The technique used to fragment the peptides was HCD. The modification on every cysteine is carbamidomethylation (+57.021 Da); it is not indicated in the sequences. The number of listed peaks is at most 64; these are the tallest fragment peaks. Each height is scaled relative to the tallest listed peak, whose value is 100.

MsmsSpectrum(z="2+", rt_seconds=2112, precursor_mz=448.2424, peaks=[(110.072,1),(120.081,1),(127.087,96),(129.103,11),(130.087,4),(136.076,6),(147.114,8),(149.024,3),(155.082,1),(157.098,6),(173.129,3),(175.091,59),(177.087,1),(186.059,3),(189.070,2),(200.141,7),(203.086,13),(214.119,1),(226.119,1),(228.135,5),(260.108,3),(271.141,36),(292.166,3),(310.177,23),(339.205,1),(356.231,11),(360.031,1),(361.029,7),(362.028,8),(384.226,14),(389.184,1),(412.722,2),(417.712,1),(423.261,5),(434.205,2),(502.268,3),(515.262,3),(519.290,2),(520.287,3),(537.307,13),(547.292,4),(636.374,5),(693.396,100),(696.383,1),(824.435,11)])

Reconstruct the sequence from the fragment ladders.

The precursor appears at m/z 448.2424 with charge 2+; its neutral mass is 894.470 Da.

y ladder as read from the C-terminus, with water plus a proton (19.018) as the base:
y1 147.114: +128.096 = K
y2 310.177: +163.063 = Y
y3 423.261: +113.084 = L/I
y4 537.307: +114.046 = N
y5 636.374: +99.067 = V
y6 693.396: +57.022 = G
y7 824.435: +131.039 = M
What is left from the last y ion to MH+: 71.04 = A

The b ions, taken from the N-terminus, build up from a proton (1.007):
b2 203.086: +202.079 = a gap that fits A + M, or D + S, or T + T (order open)
b3 260.108: +57.022 = G

The peptide matched here is AMGVNIYK; its mass is calculated as 894.463 Da. The masses do not tell L from I, so that choice is not read from the ladders.

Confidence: 99%
Assignments:
y1-H2O	129.103
y1-NH3	130.087
Y immonium	136.076
y1	147.114
internal-GV	157.098
a2	175.091
internal-MG	189.070
internal-NI-CO	200.141
b2	203.086
internal-VN	214.119
internal-NI	228.135
b3	260.108
internal-GVN	271.141
y2-H2O	292.166
y2	310.177
internal-GVNI	384.226
y7^2+	412.722
y3	423.261
y4	537.307
y5	636.374
y6	693.396
y7	824.435